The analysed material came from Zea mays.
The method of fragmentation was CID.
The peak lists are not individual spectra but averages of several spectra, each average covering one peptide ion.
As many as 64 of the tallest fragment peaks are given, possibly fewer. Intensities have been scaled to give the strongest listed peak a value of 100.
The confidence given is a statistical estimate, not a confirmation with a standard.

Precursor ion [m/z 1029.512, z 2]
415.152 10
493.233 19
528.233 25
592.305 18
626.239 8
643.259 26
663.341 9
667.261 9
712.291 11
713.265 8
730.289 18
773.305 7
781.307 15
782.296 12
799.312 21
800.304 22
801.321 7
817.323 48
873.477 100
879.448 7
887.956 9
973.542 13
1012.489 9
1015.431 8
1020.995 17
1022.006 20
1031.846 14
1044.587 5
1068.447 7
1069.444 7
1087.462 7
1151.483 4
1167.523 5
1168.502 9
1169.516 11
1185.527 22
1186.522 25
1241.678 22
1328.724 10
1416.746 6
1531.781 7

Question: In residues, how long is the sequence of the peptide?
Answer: Residue count: 20.

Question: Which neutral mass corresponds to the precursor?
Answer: Neutral mass = 2 × (m/z − 1.00728) = 2057.009 Da.

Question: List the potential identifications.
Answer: DGQNLDSSPTAVPLAVTMNK (confidence 0.99)

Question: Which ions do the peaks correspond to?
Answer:
- b4, 415.152
- y4, 493.233
- b5, 528.233
- y5, 592.305
- b6-NH3, 626.239
- b6, 643.259
- y6, 663.341
- b7-H2O, 712.291
- b7-NH3, 713.265
- b7, 730.289
- b8-H2O, 799.312
- b8-NH3, 800.304
- b8-NH3 13C, 801.321
- b8, 817.323
- y8, 873.477
- y17^2+, 879.448
- b10, 1015.431
- parent-NH3^2+, 1020.995
- b11-H2O, 1068.447
- b11-NH3, 1069.444
- b12-H2O, 1167.523
- b12-NH3, 1168.502
- b12-NH3 13C, 1169.516
- b12, 1185.527
- b12 13C, 1186.522
- y12, 1241.678
- y13, 1328.724

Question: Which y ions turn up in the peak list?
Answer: y4, y5, y6, y8, y12, y13 and y17.

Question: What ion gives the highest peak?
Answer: mz=873.477; ion=y8; description=the last 8 residues (PLAVTMNK), charge 1+

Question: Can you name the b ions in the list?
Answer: b4, b5, b6, b7, b8, b10 and b12.

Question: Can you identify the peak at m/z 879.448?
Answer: That peak, m/z 879.448, is y17^2+: the last 17 residues (NLDSSPTAVPLAVTMNK), charge 2+.